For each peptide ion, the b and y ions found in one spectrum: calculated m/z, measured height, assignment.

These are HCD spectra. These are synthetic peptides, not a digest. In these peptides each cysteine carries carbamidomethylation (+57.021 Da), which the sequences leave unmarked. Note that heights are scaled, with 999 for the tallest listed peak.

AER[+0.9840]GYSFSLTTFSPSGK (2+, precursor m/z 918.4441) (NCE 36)
147.113	30	y1
201.087	330	b2
204.134	140	y2
291.166	130	y3
358.172	50	b3
388.219	999	y4
415.194	40	b4
475.251	569	y5
557.264	10	b10++
578.257	10	b5
622.320	190	y6
723.367	200	y7
824.415	250	y8
937.499	120	y9
1024.531	210	y10
1171.599	120	y11
1258.631	160	y12
1421.695	30	y13
1478.716	70	y14

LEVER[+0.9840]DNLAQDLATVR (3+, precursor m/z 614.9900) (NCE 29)
175.119	70	y1
243.134	370	b2
342.202	50	b3
375.235	270	y3
429.204	60	b7++
446.272	539	y4
471.245	70	b4
485.746	200	b8++
559.356	400	y5
674.383	799	y6
743.357	40	b6
802.442	999	y7
857.400	290	b7
873.479	500	y8
970.484	190	b8
1284.607	40	b11

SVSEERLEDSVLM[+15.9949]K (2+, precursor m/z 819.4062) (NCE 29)
147.113	240	y1
187.108	30	b2
294.148	669	y2
407.232	450	y3
566.759	50	b10++
593.333	450	y5
616.294	60	b11++
618.319	200	y10++
672.836	40	b12++
688.326	60	b6
708.360	60	y6
726.356	150	y12++
746.353	30	b13++
801.410	50	b7
837.402	40	y7
930.453	210	b8
1045.480	959	b9
1132.512	260	b10
1231.580	959	b11
1344.664	999	b12
1491.700	200	b13

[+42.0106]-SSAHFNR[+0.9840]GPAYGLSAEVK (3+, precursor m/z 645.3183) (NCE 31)
147.113	90	y1
246.181	170	y2
288.119	60	b3
375.224	40	y3
422.191	40	b7++
425.178	190	b4
433.735	70	y8++
446.261	80	y4
450.702	150	b8++
499.228	80	b9++
517.779	240	y10++
533.293	290	y5
546.290	80	y11++
572.246	150	b5
646.377	160	y6
686.289	200	b6
703.398	999	y7
843.374	40	b7
866.462	699	y8
900.396	400	b8
937.499	250	y9
1034.552	230	y10
1068.486	160	b10
1091.573	110	y11

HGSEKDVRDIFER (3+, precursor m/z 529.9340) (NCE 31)
175.119	70	y1
195.088	70	b2
411.162	20	b4
467.759	999	y7++
539.257	10	b5
564.314	40	y4
589.320	40	y9++
642.820	20	b11++
653.841	20	y10++
654.284	160	b6
679.341	40	y5
697.357	80	y11++
707.341	50	b12++
725.868	290	y12++

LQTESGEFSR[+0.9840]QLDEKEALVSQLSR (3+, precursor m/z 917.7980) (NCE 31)
175.119	80	y1
242.150	999	b2
343.198	170	b3
472.240	50	b4
503.294	60	y4
590.326	360	y5
630.351	80	y11++
689.394	320	y6
802.478	210	y7
808.436	90	y14++
873.515	260	y8
886.979	150	y15++
930.495	260	y16++
1002.558	220	y9
1004.029	250	y17++
1097.061	280	y19++
1130.653	100	y10
1140.577	430	y20++
1205.098	190	y21++
1255.622	679	y22++
1259.695	210	y11
1374.722	100	y12
1487.806	160	y13
1615.865	80	y14

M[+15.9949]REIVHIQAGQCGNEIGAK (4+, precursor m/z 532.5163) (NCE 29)
147.113	120	y1
218.150	50	y2
275.171	440	y3
388.255	340	y4
391.703	220	b6++
424.700	100	y8++
427.224	50	b11+++
448.245	110	b7++
480.568	50	b12+++
512.274	629	b8++
517.298	210	y5
547.792	539	b9++
576.303	909	b10++
580.603	110	b15+++
631.341	330	y6
640.332	999	b11++
645.339	120	b5
688.362	599	y7
720.348	40	b12++
748.858	200	b13++
782.398	100	b6
848.393	260	y8
895.482	40	b7

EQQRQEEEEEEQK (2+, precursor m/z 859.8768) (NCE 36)
147.113	629	y1
275.171	539	y2
404.214	170	y3
533.257	140	y4
542.268	180	b4
791.342	110	y6
799.369	639	b6
928.412	589	b7
1057.454	799	b8
1186.497	999	b9
1315.540	909	b10
1444.582	849	b11

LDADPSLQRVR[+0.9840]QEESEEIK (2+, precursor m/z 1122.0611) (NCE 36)
147.113	679	y1
229.118	689	b2
260.197	999	y2
300.155	230	b3
389.239	260	y3
415.182	549	b4
518.282	220	y4
605.314	569	y5
712.351	130	b7
734.357	210	y6
840.410	110	b8
863.399	300	y7
914.974	609	y15++
991.458	250	y8
996.511	220	b9
1095.579	260	b10